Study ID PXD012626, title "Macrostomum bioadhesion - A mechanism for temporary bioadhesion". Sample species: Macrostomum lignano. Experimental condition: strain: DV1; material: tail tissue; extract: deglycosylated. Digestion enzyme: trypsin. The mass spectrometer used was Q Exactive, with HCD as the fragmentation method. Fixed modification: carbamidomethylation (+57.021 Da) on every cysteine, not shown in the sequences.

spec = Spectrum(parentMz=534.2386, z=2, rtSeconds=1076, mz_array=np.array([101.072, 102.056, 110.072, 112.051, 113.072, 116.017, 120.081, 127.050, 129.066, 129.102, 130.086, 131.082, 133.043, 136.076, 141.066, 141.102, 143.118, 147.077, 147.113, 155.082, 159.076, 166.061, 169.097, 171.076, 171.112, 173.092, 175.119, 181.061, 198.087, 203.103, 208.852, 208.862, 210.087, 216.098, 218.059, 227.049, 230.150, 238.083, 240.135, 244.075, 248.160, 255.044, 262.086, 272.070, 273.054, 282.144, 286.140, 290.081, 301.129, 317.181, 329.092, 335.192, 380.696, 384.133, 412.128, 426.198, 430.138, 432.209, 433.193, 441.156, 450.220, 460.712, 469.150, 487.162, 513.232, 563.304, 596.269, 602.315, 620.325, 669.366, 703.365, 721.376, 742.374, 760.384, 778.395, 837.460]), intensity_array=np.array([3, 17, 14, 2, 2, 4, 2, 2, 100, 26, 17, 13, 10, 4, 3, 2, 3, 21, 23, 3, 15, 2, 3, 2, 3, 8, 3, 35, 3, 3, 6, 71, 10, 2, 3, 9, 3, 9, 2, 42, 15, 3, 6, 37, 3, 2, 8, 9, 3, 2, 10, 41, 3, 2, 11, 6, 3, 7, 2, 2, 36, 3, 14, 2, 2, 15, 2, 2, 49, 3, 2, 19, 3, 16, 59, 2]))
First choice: ECGTGLDSTK
Assignment confidence: confident, 99%
Mods: only the fixed ones
Calculated monoisotopic mass: 1066.4601 Da
Matched intensity: 53%
Residues whose order the peaks leave open: E1-C2
Peak assignments: 147.11 is y1, 248.16 is y2, 335.19 is y3, 450.22 is y4, 563.30 is y5, 620.33 is y6, 721.38 is y7, 778.40 is y8, 290.08 is b2, 129.10 is y1-H2O, 130.09 is y1-NH3, 230.15 is y2-H2O, 317.18 is y3-H2O, 432.21 is y4-H2O, 433.19 is y4-NH3, 602.32 is y6-H2O, 703.37 is y7-H2O, 760.38 is y8-H2O, 380.70 is y8-H2O²⁺, 460.71 is y9-H2O²⁺, 272.07 is b2-H2O, 329.09 is b3-H2O, 430.14 is b4-H2O, 487.16 is b5-H2O, 102.06 is a1, 262.09 is a2, 131.08 is int. GT-CO, 141.07 is int. GT-H2O, 143.12 is int. GL-CO, 159.08 is int. GT, 171.11 is int. GL, 198.09 is int. GTG-H2O, 216.10 is int. GTG, 218.06 is int. CG, 286.14 is int. GLD, 133.04 is imm C(cam)